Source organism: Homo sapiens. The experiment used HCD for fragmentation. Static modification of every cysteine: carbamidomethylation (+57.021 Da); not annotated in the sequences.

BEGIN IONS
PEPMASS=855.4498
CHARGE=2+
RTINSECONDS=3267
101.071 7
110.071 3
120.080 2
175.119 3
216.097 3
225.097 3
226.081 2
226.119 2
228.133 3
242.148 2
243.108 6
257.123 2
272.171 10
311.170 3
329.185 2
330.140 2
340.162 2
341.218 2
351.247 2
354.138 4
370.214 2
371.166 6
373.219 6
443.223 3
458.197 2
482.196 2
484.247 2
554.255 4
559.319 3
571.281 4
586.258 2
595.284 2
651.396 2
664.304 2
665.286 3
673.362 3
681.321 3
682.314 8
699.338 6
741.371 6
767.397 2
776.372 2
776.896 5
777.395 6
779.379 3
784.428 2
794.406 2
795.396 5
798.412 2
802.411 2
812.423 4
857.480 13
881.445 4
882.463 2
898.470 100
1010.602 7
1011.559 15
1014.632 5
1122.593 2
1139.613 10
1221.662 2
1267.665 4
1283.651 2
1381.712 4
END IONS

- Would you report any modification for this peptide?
  No modifications to list.

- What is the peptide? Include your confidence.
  {"LSQNQQIPQNSVTPR": "very high, 99%"}

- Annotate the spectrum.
  175.119 (y1) | 272.171 (y2) | 373.219 (y3) | 559.319 (y5) | 673.362 (y6) | 898.470 (y8) | 1011.559 (y9) | 1139.613 (y10) | 1267.665 (y11) | 1381.712 (y12) | 329.185 (b3) | 443.223 (b4) | 571.281 (b5) | 699.338 (b6) | 812.423 (b7) | 881.445 (y8-NH3) | 1122.593 (y10-NH3) | 311.170 (b3-H2O) | 554.255 (b5-NH3) | 682.314 (b6-NH3) | 794.406 (b7-H2O) | 795.396 (b7-NH3) | 784.428 (a7) | 216.097 (internal SQ) | 226.119 (internal PQ) | 242.148 (internal QI) | 243.108 (internal QN) | 257.123 (internal QQ) | 330.140 (internal SQN) | 340.162 (internal PQN) | 371.166 (internal QNQ) | 458.197 (internal SQNQ) | 484.247 (internal NQQI) | 101.071 (immonium Q)

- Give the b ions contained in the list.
  b3, b4, b5, b6 and b7.

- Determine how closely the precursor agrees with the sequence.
  Expected m/z 855.4501; deviation -0.3 ppm.

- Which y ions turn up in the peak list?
  y1, y2, y3, y5, y6, y8, y9, y10, y11 and y12.